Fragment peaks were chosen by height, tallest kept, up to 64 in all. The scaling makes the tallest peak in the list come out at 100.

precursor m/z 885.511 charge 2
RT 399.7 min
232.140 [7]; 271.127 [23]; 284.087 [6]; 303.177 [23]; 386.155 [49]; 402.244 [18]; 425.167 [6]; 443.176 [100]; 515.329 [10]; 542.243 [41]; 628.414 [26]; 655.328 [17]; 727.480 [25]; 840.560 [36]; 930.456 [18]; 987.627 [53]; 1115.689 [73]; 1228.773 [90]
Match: (fo)-IEDGVLQFLVLLVAGR
Probability correct: 90%
Other contenders: none found
Modifications: formylation on the N-terminus
Molecular formula: C82H136N20O23
Monoisotopic mass: 1769.0087 Da
Intensity explained: 99%
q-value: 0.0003
Protein match: Collagen alpha-3(VI) chain (COL6A3, P12111)
Observed mass: 1769.007 Da
Peak labels: y2 (232.140) | b2 (271.127) | y3 (303.177) | b3 (386.155) | y4 (402.244) | b4-H2O (425.167) | b4 (443.176) | y5 (515.329) | b5 (542.243) | y6 (628.414) | b6 (655.328) | y7 (727.480) | y8 (840.560) | b8 (930.456) | y9 (987.627) | y10 (1115.689) | y11 (1228.773)

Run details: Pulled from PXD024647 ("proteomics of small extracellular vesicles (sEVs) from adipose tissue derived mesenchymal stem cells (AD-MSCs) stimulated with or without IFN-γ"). In terms of species, the sample is from Homo sapiens. The study asks how interferon-gamma pre-conditioning of human adipose tissue-derived mesenchymal stem cells changes the protein cargo of their small extracellular vesicles, which are tested as a therapy for liver cirrhosis. Vesicles from unstimulated and IFN-gamma-stimulated cells were compared by label-free proteomics, one preparation per condition. Conditions of this sample: strain: adipose tissue-derived mesenchymal stem cells (passage 4); material: small extracellular vesicles from culture supernatant; treatment: none (control); medium: serum-free advanced DMEM with GlutaMAX; time: 48 h conditioning; extract: ultracentrifugation-enriched small extracellular vesicles, tryptic digest. Digestion of the proteins employed trypsin. Spectra were acquired on Q Exactive HF.